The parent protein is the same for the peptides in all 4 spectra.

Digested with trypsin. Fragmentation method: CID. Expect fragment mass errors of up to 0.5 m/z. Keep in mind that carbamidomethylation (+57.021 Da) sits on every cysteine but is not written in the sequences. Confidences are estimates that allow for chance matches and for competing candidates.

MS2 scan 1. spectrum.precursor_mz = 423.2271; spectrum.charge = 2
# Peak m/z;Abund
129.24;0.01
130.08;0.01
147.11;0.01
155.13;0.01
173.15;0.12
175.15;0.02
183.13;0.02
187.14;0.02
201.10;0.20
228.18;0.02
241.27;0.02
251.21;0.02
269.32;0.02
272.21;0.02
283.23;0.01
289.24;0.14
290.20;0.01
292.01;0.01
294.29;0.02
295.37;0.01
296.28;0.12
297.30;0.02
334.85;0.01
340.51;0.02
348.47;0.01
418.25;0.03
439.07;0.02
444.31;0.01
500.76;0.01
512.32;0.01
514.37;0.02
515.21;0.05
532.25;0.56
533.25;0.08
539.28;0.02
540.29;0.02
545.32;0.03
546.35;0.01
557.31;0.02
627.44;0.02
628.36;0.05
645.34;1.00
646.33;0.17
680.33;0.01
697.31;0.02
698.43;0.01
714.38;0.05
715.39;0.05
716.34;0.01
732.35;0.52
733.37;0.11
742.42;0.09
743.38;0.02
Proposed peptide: ISLNENR (0.99)
Fragment assignments: y1 (175.15), y2 (289.24), y3 (418.25), y4 (532.25), y5 (645.34), y6 (732.35), b2 (201.10), b5 (557.31), y4-NH3 (515.21), y5-NH3 (628.36), y6-H2O (714.38), b2-H2O (183.13), b3-H2O (296.28), b5-H2O (539.28), b5-NH3 (540.29), a2 (173.15), y4 iso1 (533.25), y5 iso1 (646.33), y6 iso1 (733.37)

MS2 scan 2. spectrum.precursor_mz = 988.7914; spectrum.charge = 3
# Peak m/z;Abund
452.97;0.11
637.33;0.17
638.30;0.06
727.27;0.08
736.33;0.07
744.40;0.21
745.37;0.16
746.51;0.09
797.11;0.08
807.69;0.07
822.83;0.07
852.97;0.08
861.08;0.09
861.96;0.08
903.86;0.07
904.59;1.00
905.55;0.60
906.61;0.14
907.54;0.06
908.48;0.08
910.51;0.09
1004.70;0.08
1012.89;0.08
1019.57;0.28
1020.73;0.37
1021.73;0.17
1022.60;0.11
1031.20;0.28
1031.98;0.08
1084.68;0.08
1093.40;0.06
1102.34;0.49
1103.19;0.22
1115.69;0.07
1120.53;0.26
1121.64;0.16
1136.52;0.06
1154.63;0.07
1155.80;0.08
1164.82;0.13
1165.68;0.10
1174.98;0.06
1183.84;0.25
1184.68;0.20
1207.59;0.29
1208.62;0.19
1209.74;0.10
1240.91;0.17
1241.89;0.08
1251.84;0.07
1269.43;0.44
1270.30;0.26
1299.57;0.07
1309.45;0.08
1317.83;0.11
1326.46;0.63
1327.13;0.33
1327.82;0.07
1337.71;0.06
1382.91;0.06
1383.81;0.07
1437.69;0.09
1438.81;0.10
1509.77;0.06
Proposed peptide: EAINGNYYSNHYTTESTDPAVTEFIK (0.99)
Fragment assignments: y5 (637.33), y6 (736.33), y8 (904.59), y8(2+) (452.97), y9 (1019.57), y10 (1120.53), y11 (1207.59), y13 (1437.69), y18(2+) (1020.73), y19(2+) (1102.34), y20(2+) (1183.84), y21(2+) (1240.91), y22(2+) (1269.43), y23(2+) (1326.46), y24(2+) (1382.91), b18(2+) (1031.20), b21(2+) (1164.82), b7-H2O (744.40), y5 iso1 (638.30), y8 iso1 (905.55), y10 iso1 (1121.64), y11 iso1 (1208.62)

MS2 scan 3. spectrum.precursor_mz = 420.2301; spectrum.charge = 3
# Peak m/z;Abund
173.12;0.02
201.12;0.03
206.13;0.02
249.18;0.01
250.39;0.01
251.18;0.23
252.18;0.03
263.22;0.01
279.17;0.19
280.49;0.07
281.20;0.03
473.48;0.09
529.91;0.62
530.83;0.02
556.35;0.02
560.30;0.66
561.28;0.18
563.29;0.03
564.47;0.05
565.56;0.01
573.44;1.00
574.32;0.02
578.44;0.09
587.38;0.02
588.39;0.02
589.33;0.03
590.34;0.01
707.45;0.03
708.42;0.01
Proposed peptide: ISLNENRDAVK (0.99)
Fragment assignments: y5 (588.39), y8(2+) (473.48), y9(2+) (529.91), y10(2+) (573.44), b2 (201.12), b5(2+) (279.17), y10-H2O(2+) (564.47)

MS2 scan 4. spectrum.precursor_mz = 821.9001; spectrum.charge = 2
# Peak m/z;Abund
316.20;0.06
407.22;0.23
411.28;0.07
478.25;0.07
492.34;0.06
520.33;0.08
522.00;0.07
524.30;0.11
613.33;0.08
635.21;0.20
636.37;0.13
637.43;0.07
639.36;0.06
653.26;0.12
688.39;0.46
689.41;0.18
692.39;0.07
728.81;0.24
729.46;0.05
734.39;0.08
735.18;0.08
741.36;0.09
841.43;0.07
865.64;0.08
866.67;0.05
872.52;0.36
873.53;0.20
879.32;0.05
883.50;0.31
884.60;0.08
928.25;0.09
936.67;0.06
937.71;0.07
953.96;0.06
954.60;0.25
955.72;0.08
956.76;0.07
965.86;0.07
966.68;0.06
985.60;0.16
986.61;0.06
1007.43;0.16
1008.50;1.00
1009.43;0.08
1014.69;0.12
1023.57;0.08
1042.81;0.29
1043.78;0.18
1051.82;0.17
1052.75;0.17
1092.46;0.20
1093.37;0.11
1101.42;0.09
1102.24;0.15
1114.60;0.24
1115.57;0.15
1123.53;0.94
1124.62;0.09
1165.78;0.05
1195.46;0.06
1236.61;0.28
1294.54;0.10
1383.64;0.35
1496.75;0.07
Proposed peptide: VCFIDPFQGMVMAK (0.90)
Fragment assignments: y9 (1008.50), y10 (1123.53), y11 (1236.61), y12 (1383.64), y12(2+) (692.39), b3 (407.22), b4 (520.33), b5 (635.21), b7 (879.32), b8 (1007.43), b10 (1195.46), b11 (1294.54), b13 (1496.75), a4 (492.34), y9 iso1 (1009.43), y10 iso1 (1124.62)

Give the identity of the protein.
Ethanolamine utilization protein EutJ (B9G79_02545, A0A1Z3N4X3, Bdellovibrio bacteriovorus).

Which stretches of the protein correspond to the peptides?
VCFIDPFQGMVMAK (139-152), EAINGNYYSNHYTTESTDPAVTEFIK (262-287), ISLNENR (343-349), ISLNENRDAVK (343-353).

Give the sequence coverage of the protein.
51/373 residues (14%).